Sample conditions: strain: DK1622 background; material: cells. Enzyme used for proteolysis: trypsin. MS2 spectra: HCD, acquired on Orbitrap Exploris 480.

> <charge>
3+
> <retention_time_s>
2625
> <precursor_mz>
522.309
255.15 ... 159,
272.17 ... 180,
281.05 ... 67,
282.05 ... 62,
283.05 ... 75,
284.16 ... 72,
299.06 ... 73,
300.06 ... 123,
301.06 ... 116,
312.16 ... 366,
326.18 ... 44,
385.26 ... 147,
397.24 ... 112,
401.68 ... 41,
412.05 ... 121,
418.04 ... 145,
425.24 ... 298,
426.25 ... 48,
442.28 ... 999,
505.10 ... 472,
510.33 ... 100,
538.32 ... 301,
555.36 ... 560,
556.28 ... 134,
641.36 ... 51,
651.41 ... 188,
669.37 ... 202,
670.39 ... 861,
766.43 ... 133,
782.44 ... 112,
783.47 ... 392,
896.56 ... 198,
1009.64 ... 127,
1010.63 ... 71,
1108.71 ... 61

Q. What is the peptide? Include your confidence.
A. {"LMPDVLLLDLGLPR": 0.99}

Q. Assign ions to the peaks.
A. y2-NH3 255.15; y2 272.17; int PDV 312.16; y3 385.26; int PDVL 425.24; y4 442.28; int PDVLL 538.32; y5 555.36; b5 556.28; int PDVLLL 651.41; b6 669.37; y6 670.39; b7 782.44; y7 783.47; y8 896.56; y9 1009.64; y10 1108.71

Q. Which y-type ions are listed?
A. y2, y3, y4, y5, y6, y7, y8, y9 and y10.

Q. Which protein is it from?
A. DNA-binding response regulator, LuxR family (MXAN_4072, Q1D523), residues 61 to 74.

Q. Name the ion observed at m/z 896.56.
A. For m/z 896.56, the assignment is y8: the last 8 residues (LLDLGLPR), charge 1+.